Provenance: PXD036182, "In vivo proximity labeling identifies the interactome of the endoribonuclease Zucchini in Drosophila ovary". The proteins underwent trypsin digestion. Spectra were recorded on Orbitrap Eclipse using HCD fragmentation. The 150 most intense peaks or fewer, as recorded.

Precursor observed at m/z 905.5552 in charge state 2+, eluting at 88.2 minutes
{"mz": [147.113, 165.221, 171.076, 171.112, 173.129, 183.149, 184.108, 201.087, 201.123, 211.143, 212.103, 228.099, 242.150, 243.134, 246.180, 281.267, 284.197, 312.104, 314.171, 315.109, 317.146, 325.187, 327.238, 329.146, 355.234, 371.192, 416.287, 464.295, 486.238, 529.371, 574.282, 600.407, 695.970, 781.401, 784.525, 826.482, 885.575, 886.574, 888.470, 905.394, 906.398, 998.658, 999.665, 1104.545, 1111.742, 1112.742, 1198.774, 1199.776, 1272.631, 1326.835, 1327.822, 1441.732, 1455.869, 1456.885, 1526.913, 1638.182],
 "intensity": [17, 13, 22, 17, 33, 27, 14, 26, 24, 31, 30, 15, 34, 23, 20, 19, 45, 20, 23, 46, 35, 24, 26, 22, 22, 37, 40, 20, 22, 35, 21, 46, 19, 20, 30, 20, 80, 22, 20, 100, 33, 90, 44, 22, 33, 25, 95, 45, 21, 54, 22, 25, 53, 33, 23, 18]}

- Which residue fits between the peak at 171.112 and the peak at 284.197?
  Taking the difference yields 113.085, in agreement with leucine or isoleucine (L/I), residue mass 113.084.

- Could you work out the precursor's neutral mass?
  1809.096 Da. Working: subtract the proton mass 1.00728 from the m/z, then multiply by 2.

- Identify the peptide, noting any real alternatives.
  IGIAEQSLLTALAIGLVK (confidence 99%)

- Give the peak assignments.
  147.113 → y1+
246.180 → y2+
416.287 → y4+
529.371 → y5+
600.407 → y6+
784.525 → y8+
885.575 → y9+
998.658 → y10+
1111.742 → y11+
1198.774 → y12+
1326.835 → y13+
1455.869 → y14+
1526.913 → y15+
171.112 → b2+
284.197 → b3+
355.234 → b4+
327.238 → a4+
173.129 → internal SL-CO
201.087 → internal AE
201.123 → internal SL
242.150 → internal GIA
314.171 → internal IAE
329.146 → internal AEQ
371.192 → internal GIAE
886.574 → y9+ iso1
999.665 → y10+ iso1
1112.742 → y11+ iso1
1199.776 → y12+ iso1

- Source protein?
  DNA ligase 1 (DNAlig1, Q9W1H4), residues 286 to 303.